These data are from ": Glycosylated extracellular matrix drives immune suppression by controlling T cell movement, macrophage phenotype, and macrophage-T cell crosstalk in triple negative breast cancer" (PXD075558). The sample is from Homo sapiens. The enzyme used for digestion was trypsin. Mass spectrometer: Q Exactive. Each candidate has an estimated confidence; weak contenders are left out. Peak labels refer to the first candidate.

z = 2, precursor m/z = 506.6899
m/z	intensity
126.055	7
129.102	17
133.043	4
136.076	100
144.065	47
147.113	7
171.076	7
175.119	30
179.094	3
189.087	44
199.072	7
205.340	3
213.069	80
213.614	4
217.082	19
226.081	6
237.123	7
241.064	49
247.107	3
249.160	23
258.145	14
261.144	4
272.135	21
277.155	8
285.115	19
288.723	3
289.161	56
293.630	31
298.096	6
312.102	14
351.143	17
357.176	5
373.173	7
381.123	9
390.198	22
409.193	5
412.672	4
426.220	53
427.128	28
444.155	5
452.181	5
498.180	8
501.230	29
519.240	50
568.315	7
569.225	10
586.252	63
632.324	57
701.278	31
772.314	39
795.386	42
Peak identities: 213.069 [a2] | 586.252 [y4] | 289.161 [y2] | 426.220 [y3] | 241.064 [b2] | 772.314 [y6] | 293.630 [y4 2+] | 701.278 [y5] | 175.119 [y1] | 427.128 [b4] | 272.135 [y2-NH3] | 285.115 [y4-NH3 2+] | 351.143 [y5 2+] | 312.102 [b3] | 569.225 [y4-NH3] | 498.180 [precursor-NH3 2+] | 298.096 [C[Carbamidomethyl]H internal] | 444.155 [PADC[Carbamidomethyl] internal] | 409.193 [y3-NH3] | 133.043 [imm(C(cam))]
Best match: C[Pyro-carbamidomethyl]PADC[Carbamidomethyl]HNR, medium, 75%
Measured neutral mass: 1011.365 Da